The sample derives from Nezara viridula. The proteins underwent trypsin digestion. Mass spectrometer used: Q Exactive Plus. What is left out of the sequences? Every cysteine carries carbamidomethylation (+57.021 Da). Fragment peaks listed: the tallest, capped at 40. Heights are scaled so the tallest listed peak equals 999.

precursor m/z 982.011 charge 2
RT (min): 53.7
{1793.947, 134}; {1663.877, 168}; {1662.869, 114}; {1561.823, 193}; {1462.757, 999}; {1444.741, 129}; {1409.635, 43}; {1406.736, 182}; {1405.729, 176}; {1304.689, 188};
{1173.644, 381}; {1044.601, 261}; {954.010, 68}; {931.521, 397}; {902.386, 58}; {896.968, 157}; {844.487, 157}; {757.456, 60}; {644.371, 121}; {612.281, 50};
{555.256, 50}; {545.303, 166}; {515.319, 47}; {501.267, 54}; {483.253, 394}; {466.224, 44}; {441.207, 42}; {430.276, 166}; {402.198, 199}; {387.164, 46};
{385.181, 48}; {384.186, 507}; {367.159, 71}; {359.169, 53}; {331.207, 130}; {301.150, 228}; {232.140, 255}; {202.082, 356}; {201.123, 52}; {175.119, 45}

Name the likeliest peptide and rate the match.
1) SNVTVGTMELSSLVDVVGR 0.99

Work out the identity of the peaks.
1462.757 -> y14, 384.186 -> b4-H2O, 931.521 -> y9, 483.253 -> b5-H2O, 1173.644 -> y11, 202.082 -> b2, 1044.601 -> y10, 232.140 -> y2, 301.150 -> b3, 402.198 -> b4, 1561.823 -> y15, 1304.689 -> y12, 1406.736 -> y13 13C, 1405.729 -> y13, 1663.877 -> y16 13C, 430.276 -> y4, 545.303 -> y5, 844.487 -> y8, 331.207 -> y3, 1444.741 -> y14-H2O, 644.371 -> y6, 1662.869 -> y16, 757.456 -> y7, 902.386 -> b9-NH3, 501.267 -> b5, 201.123 -> internal-VT, 175.119 -> y1

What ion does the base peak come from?
At m/z 1462.757 the ion is y14, which denotes the last 14 residues (GTMELSSLVDVVGR), charge 1+.

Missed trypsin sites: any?
Missed sites: 0.

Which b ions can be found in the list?
b2, b3, b4 and b5.

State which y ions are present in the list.
y1, y2, y3, y4, y5, y6, y7, y8, y9, y10, y11, y12, y13, y14, y15 and y16.